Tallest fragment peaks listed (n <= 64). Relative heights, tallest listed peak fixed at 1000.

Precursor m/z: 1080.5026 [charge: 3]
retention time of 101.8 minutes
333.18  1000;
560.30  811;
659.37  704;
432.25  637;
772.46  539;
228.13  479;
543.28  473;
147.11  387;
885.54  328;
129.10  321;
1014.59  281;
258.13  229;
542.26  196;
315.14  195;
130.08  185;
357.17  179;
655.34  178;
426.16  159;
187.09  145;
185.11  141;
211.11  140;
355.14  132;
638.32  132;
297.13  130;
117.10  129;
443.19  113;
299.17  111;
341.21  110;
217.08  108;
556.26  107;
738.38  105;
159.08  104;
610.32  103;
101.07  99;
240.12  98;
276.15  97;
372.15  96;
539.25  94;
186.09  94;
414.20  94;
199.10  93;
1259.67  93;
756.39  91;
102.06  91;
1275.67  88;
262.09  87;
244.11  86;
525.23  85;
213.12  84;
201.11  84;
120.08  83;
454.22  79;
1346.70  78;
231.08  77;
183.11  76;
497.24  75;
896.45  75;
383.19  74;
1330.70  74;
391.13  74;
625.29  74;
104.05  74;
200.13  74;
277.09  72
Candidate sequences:
#1 VQENALTGTTTEM(ox)DDASEANMELLVQVGEK - low, 60%
#2 VQENALTGTTTEMDDASEANM(ox)ELLVQVGEK - very low, 30%
Neutral mass: 3238.486 Da
Labelled peaks (best match): 102.06 = Imm-E; 104.05 = Imm-M; 147.11 = y1; 211.11 = b2-17; 228.13 = b2; 333.18 = y3; 372.15 = internal-QEN; 414.20 = internal-QVGE; 432.25 = y4; 443.19 = internal-QENA; 525.23 = b5-17; 542.26 = b5; 543.28 = y5-17; 560.30 = y5; 638.32 = b6-17; 655.34 = b6; 659.37 = y6; 738.38 = b7-18; 756.39 = b7; 772.46 = y7; 885.54 = y8; 896.45 = b9-18; 1014.59 = y9; 1259.67 = y11; 1330.70 = y12

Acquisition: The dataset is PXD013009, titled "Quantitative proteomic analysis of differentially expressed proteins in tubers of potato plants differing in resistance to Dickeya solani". Taxonomy: Solanum tuberosum. The sample: material: tuber tissue. Cleavage enzyme: trypsin. Instrument = Q Exactive.